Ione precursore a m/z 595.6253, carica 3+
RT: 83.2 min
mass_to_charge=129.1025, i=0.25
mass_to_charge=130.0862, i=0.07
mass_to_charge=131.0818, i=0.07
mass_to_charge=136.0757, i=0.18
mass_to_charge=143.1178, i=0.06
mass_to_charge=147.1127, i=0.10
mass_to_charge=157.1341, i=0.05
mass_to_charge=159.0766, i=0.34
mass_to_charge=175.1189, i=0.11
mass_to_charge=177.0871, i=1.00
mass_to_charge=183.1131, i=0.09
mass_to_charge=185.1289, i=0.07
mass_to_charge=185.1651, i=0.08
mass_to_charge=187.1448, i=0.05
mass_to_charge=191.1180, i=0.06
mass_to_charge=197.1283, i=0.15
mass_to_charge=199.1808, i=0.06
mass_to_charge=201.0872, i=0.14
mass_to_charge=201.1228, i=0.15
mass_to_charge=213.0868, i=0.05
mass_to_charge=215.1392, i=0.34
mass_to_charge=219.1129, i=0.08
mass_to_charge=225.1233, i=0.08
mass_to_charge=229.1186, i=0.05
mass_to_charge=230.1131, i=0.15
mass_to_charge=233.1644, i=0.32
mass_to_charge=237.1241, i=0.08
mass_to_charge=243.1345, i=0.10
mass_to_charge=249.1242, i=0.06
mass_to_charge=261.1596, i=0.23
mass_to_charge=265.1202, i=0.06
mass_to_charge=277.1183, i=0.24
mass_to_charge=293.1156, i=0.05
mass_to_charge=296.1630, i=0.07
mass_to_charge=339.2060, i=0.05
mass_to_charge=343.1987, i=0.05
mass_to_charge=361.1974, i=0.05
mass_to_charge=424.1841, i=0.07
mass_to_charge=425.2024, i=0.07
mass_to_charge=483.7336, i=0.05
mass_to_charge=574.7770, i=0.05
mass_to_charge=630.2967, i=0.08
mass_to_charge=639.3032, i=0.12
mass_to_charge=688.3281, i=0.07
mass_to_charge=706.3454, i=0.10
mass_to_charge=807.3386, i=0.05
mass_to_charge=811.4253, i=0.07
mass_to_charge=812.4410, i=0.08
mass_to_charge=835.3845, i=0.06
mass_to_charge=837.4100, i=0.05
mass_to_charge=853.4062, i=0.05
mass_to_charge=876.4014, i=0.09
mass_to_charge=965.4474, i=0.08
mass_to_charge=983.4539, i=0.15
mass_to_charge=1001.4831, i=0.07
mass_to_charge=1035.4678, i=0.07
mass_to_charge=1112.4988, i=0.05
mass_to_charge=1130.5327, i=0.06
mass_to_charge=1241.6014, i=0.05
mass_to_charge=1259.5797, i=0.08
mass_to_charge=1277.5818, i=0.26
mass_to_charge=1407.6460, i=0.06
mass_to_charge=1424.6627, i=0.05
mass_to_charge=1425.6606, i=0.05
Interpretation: ELAEEKETAFEFLASA, high
Calculated mass: 1783.8516 Da; Precursor error: +1.4 ppm; Intensity explained: 60%; Species: Bos taurus; Measured neutral mass: 1783.854 Da; Residues whose order the peaks leave open: E1-L2, A3-A9, L13-A14, S15-A16
Matched peaks: y2 177.0871, b2 243.1345, b9 1001.4831, b10(2+) 574.7770, b11 1277.5818, b11(2+) 639.3032, b12 1424.6627, y2-H2O 159.0766, y3-H2O 230.1131, y4-H2O 343.1987, y8-H2O 837.4100, b2-H2O 225.1233, b3-H2O 296.1630, b4-H2O 425.2024, b10-H2O 1130.5327, b11-H2O 1259.5797, b11-H2O(2+) 630.2967, b12-NH3 1407.6460, a2 215.1392, int(LA-CO) 157.1341, int(LA) 185.1289, int(AF-CO) 191.1180, int(AE) 201.0872, int(AF) 219.1129, int(FL-CO) 233.1644, int(FE-CO) 249.1242, int(FL) 261.1596, int(FE) 277.1183, b12 iso1 1425.6606

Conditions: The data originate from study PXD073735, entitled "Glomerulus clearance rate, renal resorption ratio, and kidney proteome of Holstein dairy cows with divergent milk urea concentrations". The analysed material came from Bos taurus. Experimental condition: strain: German Holstein; material: kidney cortex and medulla; medium: total mixed ration, 15% crude protein. Enzyme used for proteolysis: trypsin. Spectrometer: Q Exactive HF.